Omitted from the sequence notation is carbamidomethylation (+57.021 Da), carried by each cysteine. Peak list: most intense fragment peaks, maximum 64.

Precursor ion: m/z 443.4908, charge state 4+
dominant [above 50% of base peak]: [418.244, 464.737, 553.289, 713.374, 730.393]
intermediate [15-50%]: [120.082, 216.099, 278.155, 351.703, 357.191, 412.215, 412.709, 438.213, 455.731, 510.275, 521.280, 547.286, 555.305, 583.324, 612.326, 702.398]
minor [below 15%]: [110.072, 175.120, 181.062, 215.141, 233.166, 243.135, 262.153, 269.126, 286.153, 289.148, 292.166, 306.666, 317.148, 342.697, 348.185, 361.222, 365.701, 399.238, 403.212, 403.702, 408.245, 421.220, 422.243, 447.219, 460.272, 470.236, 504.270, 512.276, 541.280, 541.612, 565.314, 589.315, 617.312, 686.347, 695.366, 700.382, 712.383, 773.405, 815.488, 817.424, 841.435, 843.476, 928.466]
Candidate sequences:
1. LERPSFLSQTGHGVSR | 0.99
Modifications: none
Chemical formula: C76H123N25O24
Explained intensity: 83%
Bond coverage: 14 of 15
Organism: Homo sapiens
Neutral mass: 1769.934 Da
Peak identities:
m/z 110.07: imm H
m/z 120.08: imm F
m/z 175.12: y1
m/z 215.14: a2
m/z 216.10: int. SQ
m/z 243.14: b2
m/z 262.15: y2
m/z 278.16: y5^2+
m/z 286.15: int. ER
m/z 292.17: b5^2+
m/z 306.67: y6^2+
m/z 317.15: int. SQT
m/z 348.19: y7-18^2+
m/z 357.19: y7^2+
m/z 361.22: y3
m/z 365.70: b6^2+
m/z 399.24: b3
m/z 412.22: y8-18^2+
m/z 412.71: y8-17^2+
m/z 418.24: y4
m/z 421.22: y8^2+
m/z 422.24: b7^2+
m/z 455.73: y9-18^2+
m/z 464.74: y9^2+
m/z 470.24: int. ERPS
m/z 510.28: y14^3+
m/z 512.28: y10-18^2+
m/z 521.28: y10^2+
m/z 553.29: y15^3+
m/z 555.31: y5
m/z 565.31: b5-18
m/z 583.32: b5
m/z 612.33: y6
m/z 695.37: y7-18
m/z 702.40: a6
m/z 712.38: b6-18
m/z 713.37: y7
m/z 730.39: b6
m/z 815.49: a7
m/z 841.44: y8
m/z 843.48: b7
m/z 928.47: y9

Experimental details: Sample species: Homo sapiens. The data were collected using HCD fragmentation.